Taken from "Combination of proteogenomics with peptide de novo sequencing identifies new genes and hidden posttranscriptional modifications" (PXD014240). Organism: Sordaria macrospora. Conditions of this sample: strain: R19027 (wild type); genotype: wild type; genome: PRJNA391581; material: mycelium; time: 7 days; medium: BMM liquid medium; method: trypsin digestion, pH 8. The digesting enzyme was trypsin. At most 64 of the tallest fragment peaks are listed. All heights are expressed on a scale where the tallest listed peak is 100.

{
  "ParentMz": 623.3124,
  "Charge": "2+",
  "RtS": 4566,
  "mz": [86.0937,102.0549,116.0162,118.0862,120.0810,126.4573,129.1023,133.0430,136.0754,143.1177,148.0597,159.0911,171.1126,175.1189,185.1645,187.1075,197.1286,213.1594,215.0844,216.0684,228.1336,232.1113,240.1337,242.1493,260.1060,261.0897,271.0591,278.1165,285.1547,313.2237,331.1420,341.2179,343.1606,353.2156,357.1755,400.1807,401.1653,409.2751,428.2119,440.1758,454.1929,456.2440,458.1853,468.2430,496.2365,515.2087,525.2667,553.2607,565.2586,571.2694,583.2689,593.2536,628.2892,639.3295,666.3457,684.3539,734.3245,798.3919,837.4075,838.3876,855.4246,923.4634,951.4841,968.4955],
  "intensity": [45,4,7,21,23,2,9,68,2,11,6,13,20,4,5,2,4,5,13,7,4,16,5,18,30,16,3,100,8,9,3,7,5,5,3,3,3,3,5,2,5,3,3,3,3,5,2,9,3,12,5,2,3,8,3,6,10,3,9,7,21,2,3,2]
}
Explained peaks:
mz,ion
118.09,y1
278.12,y2
171.11,b2
242.15,b3
341.22,b4
456.24,b5
571.27,b6
684.35,b7
798.39,b8
855.42,b9
968.50,b10
260.11,y2-H2O
553.26,b6-H2O
666.35,b7-H2O
837.41,b9-H2O
838.39,b9-NH3
951.48,b10-NH3
143.12,a2
313.22,a4
228.13,internal LN
285.15,internal LNG
331.14,internal GLC(+57.02)
343.16,internal DLN
400.18,internal DLNG
401.17,internal AVDD
458.19,internal DDLN
133.04,immonium C(cam)
Interpretation: LGAVDDLNGLC(+57.02)V (confidence 0.99)
Mods: carbamidomethylation on C11 | Theoretical neutral mass: 1244.6071 Da | Precursor error: +2.5 ppm | Share of listed intensity explained: 60% | Bond coverage: 10 of 11 | From protein: D-arabinitol 2-dehydrogenase (SMACR_06320, A0A8S8ZYX7) | Location: 329-340 | Species: Sordaria macrospora | Order taken from the database: L1-G2